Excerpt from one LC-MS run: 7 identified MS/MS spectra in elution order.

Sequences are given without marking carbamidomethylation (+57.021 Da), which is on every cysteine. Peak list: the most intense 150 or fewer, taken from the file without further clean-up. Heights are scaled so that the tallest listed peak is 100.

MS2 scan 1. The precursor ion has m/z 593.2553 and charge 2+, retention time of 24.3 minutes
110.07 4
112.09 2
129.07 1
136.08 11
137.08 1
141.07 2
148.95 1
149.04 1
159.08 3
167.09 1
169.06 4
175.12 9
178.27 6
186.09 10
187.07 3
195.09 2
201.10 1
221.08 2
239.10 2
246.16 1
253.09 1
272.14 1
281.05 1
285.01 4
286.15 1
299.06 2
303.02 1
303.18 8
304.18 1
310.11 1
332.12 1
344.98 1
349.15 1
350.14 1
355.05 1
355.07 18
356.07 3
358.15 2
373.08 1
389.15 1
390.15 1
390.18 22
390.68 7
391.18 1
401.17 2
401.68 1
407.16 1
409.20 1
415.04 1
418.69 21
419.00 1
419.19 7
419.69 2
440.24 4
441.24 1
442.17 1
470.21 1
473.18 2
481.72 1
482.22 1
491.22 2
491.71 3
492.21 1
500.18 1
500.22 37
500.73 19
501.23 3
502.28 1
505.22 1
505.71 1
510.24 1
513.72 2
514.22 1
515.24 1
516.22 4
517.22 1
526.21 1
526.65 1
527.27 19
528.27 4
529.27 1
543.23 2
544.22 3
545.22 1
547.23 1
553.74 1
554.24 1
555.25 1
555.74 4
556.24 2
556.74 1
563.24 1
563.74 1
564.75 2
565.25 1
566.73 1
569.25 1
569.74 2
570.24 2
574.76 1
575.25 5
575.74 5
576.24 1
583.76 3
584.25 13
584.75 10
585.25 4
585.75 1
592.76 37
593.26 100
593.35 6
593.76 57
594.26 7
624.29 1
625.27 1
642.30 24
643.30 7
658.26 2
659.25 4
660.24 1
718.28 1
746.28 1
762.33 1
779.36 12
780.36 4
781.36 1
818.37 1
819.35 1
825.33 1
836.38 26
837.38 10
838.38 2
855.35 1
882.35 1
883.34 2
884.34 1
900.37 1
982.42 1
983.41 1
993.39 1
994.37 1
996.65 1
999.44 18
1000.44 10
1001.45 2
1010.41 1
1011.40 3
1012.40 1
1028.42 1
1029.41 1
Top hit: GQ[+0.9840]YGHDSHQR
Confidence in the match: 99%
Modified residues: deamidation on Q2 | Elemental formula: C48H68N18O18 | Monoisotopic mass: 1184.4959 Da | From protein: Probable hydroxyacid dehydrogenase protein (RHE_CH00179, Q2KDT2) | Residues: 116-125
Ion assignments: H immonium at 110.07; R-NH3 immonium at 112.09; Y immonium at 136.08; Y immonium 13C at 137.08; a2+ at 159.08; internal GH-CO at 167.09; b2-H2O+ at 169.06; y1+ at 175.12; b2+ at 187.07; internal GH at 195.09; internal HD at 253.09; y2-NH3+ at 286.15; y2+ at 303.18; y2+ 13C at 304.18; internal GHD at 310.11; b3-H2O+ at 332.12; b3+ at 350.14; internal YGH at 358.15; b4-H2O+ at 389.15; b4-H2O+ 13C at 390.15; y6++ at 390.18; y6++ 13C at 390.68; y6++ 13C2 at 391.18; b4+ at 407.16; y7++ at 418.69; y7++ 13C at 419.19; y7++ 13C2 at 419.69; y3+ at 440.24; y3+ 13C at 441.24; b8++ at 442.17; internal YGHD at 473.18; y8-H2O++ at 491.22; y8-NH3++ at 491.71; y8++ at 500.22; y8++ 13C at 500.73; y8++ 13C2 at 501.23; y4-NH3+ at 510.24; a5+ at 516.22; a5+ 13C at 517.22; b5-H2O+ at 526.21; y4+ at 527.27; y4+ 13C at 528.27; y4+ 13C2 at 529.27; b5+ at 544.22; b5+ 13C at 545.22; y9-H2O++ at 555.74; y9-H2O++ 13C at 556.24; y9-H2O++ 13C2 at 556.74; y9++ at 564.75; y9++ 13C at 565.25; precursor-H2O++ at 584.25; precursor-H2O++ 13C at 584.75; precursor-H2O++ 13C2 at 585.25; precursor-H2O++ 13C3 at 585.75; precursor++ at 593.26; precursor++ 13C at 593.76; precursor++ 13C2 at 594.26; y5-H2O+ at 624.29; y5-NH3+ at 625.27; y5+ at 642.30; y5+ 13C at 643.30; b6+ at 659.25; b6+ 13C at 660.24; a7+ at 718.28; b7+ at 746.28; y6-NH3+ at 762.33; y6+ at 779.36; y6+ 13C at 780.36; y6+ 13C2 at 781.36; y7-H2O+ at 818.37; y7-NH3+ at 819.35; y7+ at 836.38; y7+ 13C at 837.38; y7+ 13C2 at 838.38; b8+ at 883.34; b8+ 13C at 884.34; y8-NH3+ at 982.42; b9-H2O+ at 993.39; b9-NH3+ at 994.37; y8+ at 999.44; y8+ 13C at 1000.44; y8+ 13C2 at 1001.45; b9+ at 1011.40; b9+ 13C at 1012.40

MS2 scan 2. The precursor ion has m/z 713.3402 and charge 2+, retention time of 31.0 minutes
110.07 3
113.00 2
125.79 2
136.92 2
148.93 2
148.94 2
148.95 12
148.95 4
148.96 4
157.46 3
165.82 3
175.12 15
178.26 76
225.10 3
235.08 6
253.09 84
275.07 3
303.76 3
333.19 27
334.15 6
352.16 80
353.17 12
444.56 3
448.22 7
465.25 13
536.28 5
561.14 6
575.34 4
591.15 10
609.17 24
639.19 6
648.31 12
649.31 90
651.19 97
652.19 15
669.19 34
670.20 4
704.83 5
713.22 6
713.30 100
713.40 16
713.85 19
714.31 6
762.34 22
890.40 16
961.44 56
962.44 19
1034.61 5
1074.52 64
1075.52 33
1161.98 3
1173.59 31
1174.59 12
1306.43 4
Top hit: DHVIAQGQEN[+0.9840]SAR
Confidence in the match: 95%
Modified residues: deamidation on N10 | Elemental formula: C57H92N20O23 | Monoisotopic mass: 1424.6644 Da | From protein: Plasmid partitioning protein RepBb (repBb, Q2K287) | Residues: 155-167
Ion assignments: H immonium at 110.07; y1+ at 175.12; a2+ at 225.10; b2-H2O+ at 235.08; b2+ at 253.09; y3+ at 333.19; b3-H2O+ at 334.15; b3+ at 352.16; b3+ 13C at 353.17; y4+ at 448.22; b4+ at 465.25; b5+ at 536.28; precursor-NH3++ at 704.83; y7+ at 762.34; y8+ at 890.40; y9+ at 961.44; y9+ 13C at 962.44; y10+ at 1074.52; y10+ 13C at 1075.52; y11+ at 1173.59; y11+ 13C at 1174.59

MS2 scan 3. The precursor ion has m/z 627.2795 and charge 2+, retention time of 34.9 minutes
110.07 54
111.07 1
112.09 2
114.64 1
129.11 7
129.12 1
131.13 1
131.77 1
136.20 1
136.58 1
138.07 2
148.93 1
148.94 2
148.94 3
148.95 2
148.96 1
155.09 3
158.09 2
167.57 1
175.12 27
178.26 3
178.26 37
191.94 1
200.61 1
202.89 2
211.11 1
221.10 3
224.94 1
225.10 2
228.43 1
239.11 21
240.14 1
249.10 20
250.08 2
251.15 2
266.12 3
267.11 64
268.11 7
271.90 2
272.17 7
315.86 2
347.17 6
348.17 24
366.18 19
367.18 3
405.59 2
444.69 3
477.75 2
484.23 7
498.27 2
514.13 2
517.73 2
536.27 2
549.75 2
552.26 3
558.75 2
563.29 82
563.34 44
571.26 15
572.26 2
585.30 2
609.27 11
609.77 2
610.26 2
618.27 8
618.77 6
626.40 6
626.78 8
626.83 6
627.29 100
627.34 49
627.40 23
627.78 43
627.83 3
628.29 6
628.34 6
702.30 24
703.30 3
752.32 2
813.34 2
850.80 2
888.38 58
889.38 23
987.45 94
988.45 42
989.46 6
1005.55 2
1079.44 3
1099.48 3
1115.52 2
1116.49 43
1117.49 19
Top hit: HQ[+0.9840]VWMSHGDR
Confidence in the match: 99%
Modified residues: deamidation on Q2 | Elemental formula: C53H76N18O16S | Monoisotopic mass: 1252.5407 Da | From protein: GMP synthase [glutamine-hydrolyzing] (guaA, Q2KDG7) | Residues: 132-141
Ion assignments: H immonium at 110.07; H immonium 13C at 111.07; R-NH3 immonium at 112.09; R immonium at 129.12; y1-NH3+ at 158.09; y1+ at 175.12; internal SH at 225.10; a2+ at 239.11; b2-H2O+ at 249.10; b2-NH3+ at 250.08; b2+ at 267.11; b2+ 13C at 268.11; y3+ at 347.17; b3-H2O+ at 348.17; b3+ at 366.18; b3+ 13C at 367.18; y7++ at 444.69; y4+ at 484.23; y9-H2O++ at 549.75; b4+ at 552.26; y9++ at 558.75; y5+ at 571.26; y5+ 13C at 572.26; precursor-H2O++ at 618.27; precursor-H2O++ 13C at 618.77; y6+ at 702.30; y6+ 13C at 703.30; b6-H2O+ at 752.32; y7+ at 888.38; y7+ 13C at 889.38; y8+ at 987.45; y8+ 13C at 988.45; y8+ 13C2 at 989.46; b9+ at 1079.44; y9+ at 1116.49; y9+ 13C at 1117.49

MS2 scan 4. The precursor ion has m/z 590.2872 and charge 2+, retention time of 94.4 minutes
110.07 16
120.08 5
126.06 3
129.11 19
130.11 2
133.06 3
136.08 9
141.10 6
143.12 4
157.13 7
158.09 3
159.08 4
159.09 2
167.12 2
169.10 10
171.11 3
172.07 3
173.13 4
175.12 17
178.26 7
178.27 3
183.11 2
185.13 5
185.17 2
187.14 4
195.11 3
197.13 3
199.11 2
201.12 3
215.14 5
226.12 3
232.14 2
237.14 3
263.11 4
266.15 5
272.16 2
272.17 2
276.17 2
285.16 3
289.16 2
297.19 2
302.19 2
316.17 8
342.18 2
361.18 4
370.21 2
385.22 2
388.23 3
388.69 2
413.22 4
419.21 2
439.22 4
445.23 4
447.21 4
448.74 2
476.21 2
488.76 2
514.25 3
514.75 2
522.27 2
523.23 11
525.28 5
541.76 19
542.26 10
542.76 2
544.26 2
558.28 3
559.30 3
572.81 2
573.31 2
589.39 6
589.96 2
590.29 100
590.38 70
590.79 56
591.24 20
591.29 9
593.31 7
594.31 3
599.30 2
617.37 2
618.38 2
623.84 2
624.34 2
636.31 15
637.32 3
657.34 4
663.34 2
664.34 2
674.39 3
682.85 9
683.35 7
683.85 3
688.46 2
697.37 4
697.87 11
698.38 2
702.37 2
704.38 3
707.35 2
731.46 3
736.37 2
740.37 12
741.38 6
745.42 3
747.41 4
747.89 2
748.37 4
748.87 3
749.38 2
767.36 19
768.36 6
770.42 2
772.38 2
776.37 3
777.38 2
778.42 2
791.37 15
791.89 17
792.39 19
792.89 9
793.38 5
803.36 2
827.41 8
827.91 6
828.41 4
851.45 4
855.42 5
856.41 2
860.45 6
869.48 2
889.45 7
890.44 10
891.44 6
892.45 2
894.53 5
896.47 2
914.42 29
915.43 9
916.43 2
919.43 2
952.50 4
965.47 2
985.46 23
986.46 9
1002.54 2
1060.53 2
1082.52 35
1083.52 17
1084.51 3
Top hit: PPAFMISCTR
Confidence in the match: 99%
Modified residues: only the fixed ones | Elemental formula: C51H82N14O14S2 | Monoisotopic mass: 1178.5576 Da | From protein: GTPase Der (der, Q2K5L2) | Residues: 419-428
Ion assignments: F immonium at 120.08; y1-NH3+ at 158.09; a2+ at 167.12; y1+ at 175.12; b2+ at 195.11; b3+ at 266.15; y2+ at 276.17; internal PAF at 316.17; a4+ at 385.22; b4+ at 413.22; internal PAFM at 447.21; y4+ at 523.23; y9++ at 541.76; y9++ 13C at 542.26; y9++ 13C2 at 542.76; b5+ at 544.26; precursor++ at 590.29; precursor++ 13C at 590.79; precursor++ 13C2 at 591.29; y5+ at 636.31; y5+ 13C at 637.32; y6+ at 767.36; y6+ 13C at 768.36; y7+ at 914.42; y7+ 13C at 915.43; y7+ 13C2 at 916.43; y8+ at 985.46; y8+ 13C at 986.46; y9+ at 1082.52; y9+ 13C at 1083.52

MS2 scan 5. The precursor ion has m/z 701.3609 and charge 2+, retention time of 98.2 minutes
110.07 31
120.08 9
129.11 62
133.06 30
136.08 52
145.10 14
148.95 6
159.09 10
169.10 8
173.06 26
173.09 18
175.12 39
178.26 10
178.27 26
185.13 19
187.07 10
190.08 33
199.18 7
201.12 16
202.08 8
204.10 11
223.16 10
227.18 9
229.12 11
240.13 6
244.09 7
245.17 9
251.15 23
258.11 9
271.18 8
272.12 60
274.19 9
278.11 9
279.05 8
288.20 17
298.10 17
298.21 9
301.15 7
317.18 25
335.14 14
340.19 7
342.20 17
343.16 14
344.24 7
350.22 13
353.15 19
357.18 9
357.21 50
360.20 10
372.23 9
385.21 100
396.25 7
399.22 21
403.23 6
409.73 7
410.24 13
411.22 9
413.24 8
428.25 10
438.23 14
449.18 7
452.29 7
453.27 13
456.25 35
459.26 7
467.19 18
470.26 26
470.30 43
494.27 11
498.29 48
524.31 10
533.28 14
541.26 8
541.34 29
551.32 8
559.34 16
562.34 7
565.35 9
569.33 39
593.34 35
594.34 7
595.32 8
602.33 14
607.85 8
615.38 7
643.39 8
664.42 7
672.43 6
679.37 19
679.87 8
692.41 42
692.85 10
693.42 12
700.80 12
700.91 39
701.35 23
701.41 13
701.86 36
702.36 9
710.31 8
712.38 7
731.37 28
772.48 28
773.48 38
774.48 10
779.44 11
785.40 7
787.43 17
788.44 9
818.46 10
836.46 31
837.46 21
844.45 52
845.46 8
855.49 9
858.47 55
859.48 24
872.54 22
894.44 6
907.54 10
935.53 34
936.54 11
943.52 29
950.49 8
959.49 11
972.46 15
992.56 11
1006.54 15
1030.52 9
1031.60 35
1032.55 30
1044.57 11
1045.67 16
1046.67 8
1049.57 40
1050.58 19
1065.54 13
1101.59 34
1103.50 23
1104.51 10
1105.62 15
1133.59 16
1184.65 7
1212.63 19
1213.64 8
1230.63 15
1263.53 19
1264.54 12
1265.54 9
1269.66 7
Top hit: HLVSGVVSGVGGYGN
Confidence in the match: 99%
Modified residues: none | Elemental formula: C61H96N18O20 | Monoisotopic mass: 1400.7048 Da | From protein: Phosphoribosylformylglycinamidine synthase subunit PurL (purL, Q2K7X0) | Residues: 145-159 | Termini: one end was not made by the enzyme
Ion assignments: H immonium at 110.07; y1+ at 133.06; Y immonium at 136.08; y2-NH3+ at 173.06; y2+ at 190.08; a2+ at 223.16; b2+ at 251.15; internal GGY at 278.11; internal SGVG at 301.15; y3-H2O+ at 335.14; b3+ at 350.22; y3+ at 353.15; internal LVSG at 357.21; b9-H2O++ at 409.73; b10-H2O++ at 459.26; y5+ at 467.19; b5+ at 494.27; a6+ at 565.35; b6+ at 593.34; b6+ 13C at 594.34; a7+ at 664.42; b7+ at 692.41; precursor-NH3++ at 692.85; b7+ 13C at 693.42; y8+ at 710.31; b8+ at 779.44; b9-H2O+ at 818.46; b9+ at 836.46; b9+ 13C at 837.46; a10+ at 907.54; b10+ at 935.53; b10+ 13C at 936.54; b11+ at 992.56; b12+ at 1049.57; b12+ 13C at 1050.58; b14+ at 1269.66

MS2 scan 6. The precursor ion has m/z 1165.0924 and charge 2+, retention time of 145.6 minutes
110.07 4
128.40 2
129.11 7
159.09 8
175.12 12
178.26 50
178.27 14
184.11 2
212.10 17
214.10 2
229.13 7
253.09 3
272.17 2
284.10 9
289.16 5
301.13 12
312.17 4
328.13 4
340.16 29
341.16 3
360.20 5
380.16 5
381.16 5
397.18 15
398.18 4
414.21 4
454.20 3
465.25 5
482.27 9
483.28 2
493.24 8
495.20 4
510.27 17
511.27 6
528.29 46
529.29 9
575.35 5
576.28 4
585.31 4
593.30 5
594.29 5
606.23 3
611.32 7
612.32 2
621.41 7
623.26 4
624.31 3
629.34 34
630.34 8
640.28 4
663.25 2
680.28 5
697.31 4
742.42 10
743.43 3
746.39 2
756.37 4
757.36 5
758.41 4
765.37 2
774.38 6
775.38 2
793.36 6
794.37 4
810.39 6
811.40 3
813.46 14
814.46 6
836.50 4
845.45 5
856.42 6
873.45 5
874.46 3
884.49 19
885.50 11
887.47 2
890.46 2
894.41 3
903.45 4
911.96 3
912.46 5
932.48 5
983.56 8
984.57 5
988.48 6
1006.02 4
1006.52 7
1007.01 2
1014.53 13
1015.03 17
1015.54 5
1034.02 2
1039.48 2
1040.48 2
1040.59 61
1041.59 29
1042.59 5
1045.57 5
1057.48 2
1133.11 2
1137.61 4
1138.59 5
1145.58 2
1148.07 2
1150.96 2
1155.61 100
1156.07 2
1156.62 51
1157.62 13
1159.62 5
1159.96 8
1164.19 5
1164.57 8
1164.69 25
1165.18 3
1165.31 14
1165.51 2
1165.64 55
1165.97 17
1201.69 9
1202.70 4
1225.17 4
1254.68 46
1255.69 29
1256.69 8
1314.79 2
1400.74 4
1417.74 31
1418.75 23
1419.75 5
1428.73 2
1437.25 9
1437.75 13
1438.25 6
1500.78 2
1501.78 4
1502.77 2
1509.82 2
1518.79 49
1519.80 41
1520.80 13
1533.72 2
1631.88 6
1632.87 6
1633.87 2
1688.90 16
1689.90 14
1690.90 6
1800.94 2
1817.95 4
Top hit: WNPNQGITYVN[+0.9840]GVAAITPAANR with an M+1 precursor
Confidence in the match: 90%
Modified residues: deamidation on N11 | Elemental formula: C103H158N30O32 | Monoisotopic mass: 2327.1658 Da | From protein: Probable metallopeptidase protein (RHE_CH00723, Q2KC98) | Residues: 240-261
Ion assignments: W immonium at 159.09; y1+ at 175.12; internal NP-CO at 184.11; internal NP at 212.10; b2-NH3+ at 284.10; y2+ at 289.16; b2+ at 301.13; internal PNQ at 340.16; internal PNQ 13C at 341.16; y3+ at 360.20; internal PNQG at 397.18; internal PNQG 13C at 398.18; y4-NH3+ at 414.21; internal NPNQ at 454.20; b4-NH3+ at 495.20; internal PNQGI at 510.27; y5+ at 528.29; y5+ 13C at 529.29; internal PNQGIT at 611.32; internal PNQGIT 13C at 612.32; b5-NH3+ at 623.26; y6+ at 629.34; y6+ 13C at 630.34; b5+ at 640.28; b6-NH3+ at 680.28; b6+ at 697.31; y7+ at 742.42; y7+ 13C at 743.43; b7-NH3+ at 793.36; b7-NH3+ 13C at 794.37; b7+ at 810.39; b7+ 13C at 811.40; y8+ at 813.46; y8+ 13C at 814.46; y9+ at 884.49; y9+ 13C at 885.50; b8-NH3+ at 894.41; y10+ at 983.56; y10+ 13C at 984.57; y20-NH3++ at 1006.02; y20-NH3++ 13C at 1006.52; y20-NH3++ 13C2 at 1007.01; y20++ at 1014.53; y20++ 13C at 1015.03; y20++ 13C2 at 1015.54; y11+ at 1040.59; y11+ 13C at 1041.59; y11+ 13C2 at 1042.59; b9-NH3+ at 1057.48; y12-H2O+ at 1137.61; y12-NH3+ at 1138.59; y12+ at 1155.61; precursor-NH3++ at 1156.07; y12+ 13C at 1156.62; y12+ 13C2 at 1157.62; y13+ at 1254.68; y13+ 13C at 1255.69; y13+ 13C2 at 1256.69; y14+ at 1417.74; y14+ 13C at 1418.75; y14+ 13C2 at 1419.75; y15-H2O+ at 1500.78; y15-H2O+ 13C at 1501.78; y15+ at 1518.79; y15+ 13C at 1519.80; y15+ 13C2 at 1520.80; y16+ at 1631.88; y16+ 13C at 1632.87; y16+ 13C2 at 1633.87; y17+ at 1688.90; y17+ 13C at 1689.90; y17+ 13C2 at 1690.90

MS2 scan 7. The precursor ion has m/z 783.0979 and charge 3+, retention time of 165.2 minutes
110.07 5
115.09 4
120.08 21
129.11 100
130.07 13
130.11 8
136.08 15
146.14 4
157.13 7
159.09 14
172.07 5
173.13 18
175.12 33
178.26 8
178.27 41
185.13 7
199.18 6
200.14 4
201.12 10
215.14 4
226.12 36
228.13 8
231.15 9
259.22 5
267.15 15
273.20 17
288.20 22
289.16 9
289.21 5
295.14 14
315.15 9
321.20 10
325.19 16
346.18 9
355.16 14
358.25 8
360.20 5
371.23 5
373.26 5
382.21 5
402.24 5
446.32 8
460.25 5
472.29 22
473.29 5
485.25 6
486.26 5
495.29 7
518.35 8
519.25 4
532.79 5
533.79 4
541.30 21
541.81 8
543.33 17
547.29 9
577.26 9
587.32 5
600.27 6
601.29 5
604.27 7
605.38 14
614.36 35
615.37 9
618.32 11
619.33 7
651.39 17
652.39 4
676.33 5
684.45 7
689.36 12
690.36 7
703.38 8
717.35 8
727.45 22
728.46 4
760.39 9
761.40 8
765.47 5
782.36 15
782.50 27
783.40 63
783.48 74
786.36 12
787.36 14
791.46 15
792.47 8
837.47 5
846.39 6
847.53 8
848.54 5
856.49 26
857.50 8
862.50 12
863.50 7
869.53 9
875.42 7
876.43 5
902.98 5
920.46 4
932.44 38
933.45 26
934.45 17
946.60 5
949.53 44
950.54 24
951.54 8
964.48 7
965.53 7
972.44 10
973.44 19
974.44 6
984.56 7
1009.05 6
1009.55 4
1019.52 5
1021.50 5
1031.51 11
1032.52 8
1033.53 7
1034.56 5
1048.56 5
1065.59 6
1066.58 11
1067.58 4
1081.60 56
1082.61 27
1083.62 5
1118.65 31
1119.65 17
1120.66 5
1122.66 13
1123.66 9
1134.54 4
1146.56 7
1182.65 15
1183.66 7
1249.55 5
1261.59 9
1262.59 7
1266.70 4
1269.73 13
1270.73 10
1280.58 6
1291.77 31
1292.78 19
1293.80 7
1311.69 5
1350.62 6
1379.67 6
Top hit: SIPQVGLGVWQTPQEIAAPTVR
Confidence in the match: 90%
Modified residues: none | Elemental formula: C106H171N29O31 | Monoisotopic mass: 2346.2696 Da | From protein: Probable oxidoreductase protein, aldo/keto reductase family (RHE_CH03966, Q2K375) | Residues: 39-60 | Termini: one end was not made by the enzyme
Ion assignments: W immonium at 159.09; a2+ at 173.13; y1+ at 175.12; b2+ at 201.12; y4-NH3++ at 228.13; internal PQV at 325.19; internal PQE at 355.16; internal PQVG at 382.21; y4+ at 472.29; y4+ 13C at 473.29; internal PQVGL at 495.29; y10-NH3++ at 532.79; y10++ at 541.30; y10++ 13C at 541.81; y5+ at 543.33; y6+ at 614.36; y6+ 13C at 615.37; y7+ at 727.45; y7+ 13C at 728.46; y8+ at 856.49; y8+ 13C at 857.50; y17-H2O++ at 902.98; y9+ at 984.56; y10+ at 1081.60; y10+ 13C at 1082.61; y10+ 13C2 at 1083.62; y11+ at 1182.65; y11+ 13C at 1183.66; b12+ at 1266.70

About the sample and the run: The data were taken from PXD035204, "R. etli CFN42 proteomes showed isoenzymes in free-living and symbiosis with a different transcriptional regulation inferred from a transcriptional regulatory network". The sample was sourced from Rhizobium etli CFN 42. Sample conditions: strain: CFN42; material: free-living cells; setting: free-living culture; time: 6 h growth; medium: minimal medium with ammonium chloride and succinate. Protein cleavage by trypsin. Instrument: LTQ (fragmentation by HCD).